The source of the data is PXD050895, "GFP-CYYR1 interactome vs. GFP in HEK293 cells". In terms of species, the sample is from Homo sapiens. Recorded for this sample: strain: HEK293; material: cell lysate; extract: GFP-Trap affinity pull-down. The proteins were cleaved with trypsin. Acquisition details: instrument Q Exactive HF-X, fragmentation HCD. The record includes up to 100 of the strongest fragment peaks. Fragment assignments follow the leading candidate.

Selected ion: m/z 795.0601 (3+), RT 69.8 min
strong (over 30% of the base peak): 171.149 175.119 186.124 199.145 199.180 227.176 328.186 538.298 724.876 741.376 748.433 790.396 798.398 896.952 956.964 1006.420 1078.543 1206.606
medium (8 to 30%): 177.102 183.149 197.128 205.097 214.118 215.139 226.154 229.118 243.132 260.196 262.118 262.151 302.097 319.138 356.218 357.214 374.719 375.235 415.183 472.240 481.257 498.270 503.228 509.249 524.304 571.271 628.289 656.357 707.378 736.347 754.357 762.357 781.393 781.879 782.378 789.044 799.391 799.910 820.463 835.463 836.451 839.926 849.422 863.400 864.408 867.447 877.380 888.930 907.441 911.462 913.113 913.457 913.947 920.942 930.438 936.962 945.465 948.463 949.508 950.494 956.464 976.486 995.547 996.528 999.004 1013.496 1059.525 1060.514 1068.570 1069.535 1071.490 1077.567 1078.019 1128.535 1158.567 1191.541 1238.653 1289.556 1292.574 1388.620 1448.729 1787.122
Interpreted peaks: y2 at 260.20; b3 at 357.21; b4 at 472.24; y8++ at 498.27; y4 at 524.30; b6 at 656.36; y6-H2O at 736.35; y6 at 754.36; precursor-H2O+++ at 789.04; y7-H2O at 849.42; y15++ at 864.41; y7 at 867.45; y16++ at 920.94; b17++ at 930.44; y17++ at 956.46; y8 at 995.55; y19++ at 1071.49; y9-NH3 at 1077.57; b12 at 1289.56; b13 at 1388.62
Best candidate: KLDDAIEDCTNAVKLDDTYIK
Confidence: 90%
Also possible: none
PTMs: none
Molecular formula: C102H167N25O38S
Calculated monoisotopic mass: 2382.1625 Da
Precursor mass error: -1.7 ppm
Cleavages seen: 11 of 20
Protein: DnaJ homolog subfamily C member 7 (DNAJC7, Q99615)
Protein positions: 309-329
Observed mass: 2382.158 Da
Likely also present: VVELPKTDEGLGFNVMGGKEQNSPIYISR [z=4] - y1 at 175.12; b2 at 199.15; y2 at 262.15; b3 at 328.19; y3 at 375.24; y4 at 538.30; y6 at 748.43; y7 at 835.46; y8 at 949.51; y10 at 1206.61; b12 at 1238.65